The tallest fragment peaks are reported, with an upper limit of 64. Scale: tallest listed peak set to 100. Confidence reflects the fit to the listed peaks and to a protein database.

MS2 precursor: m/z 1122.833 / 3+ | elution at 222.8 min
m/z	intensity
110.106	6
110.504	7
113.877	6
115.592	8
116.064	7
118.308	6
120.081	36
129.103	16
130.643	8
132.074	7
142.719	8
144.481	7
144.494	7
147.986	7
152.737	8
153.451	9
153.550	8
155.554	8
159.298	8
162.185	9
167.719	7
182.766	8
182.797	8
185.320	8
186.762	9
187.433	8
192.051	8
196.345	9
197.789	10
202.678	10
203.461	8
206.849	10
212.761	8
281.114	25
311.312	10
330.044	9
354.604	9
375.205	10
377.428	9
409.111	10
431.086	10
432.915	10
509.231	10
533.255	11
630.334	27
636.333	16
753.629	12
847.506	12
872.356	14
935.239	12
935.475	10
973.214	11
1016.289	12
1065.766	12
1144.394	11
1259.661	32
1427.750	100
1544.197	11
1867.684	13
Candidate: DFKLS(ph)DAS(ph)PAEDEQFVPAPLNVAETSSSVR
Reliability: low
Matched peaks:
mz,ion
636.333,y6
935.475,y9 +VAE
1259.661,y12 +PLN
630.334,y12^2+
1427.750,y14 +PA
1544.197,y28-NH3^2+
375.205,QFV internal
120.081,imm F

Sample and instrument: The sample was taken from Mus musculus. The sample: material: cerebellar neural progenitor cells (primary culture); extract: phosphopeptides. Protease used: trypsin. Which instrument? LTQ Orbitrap Elite.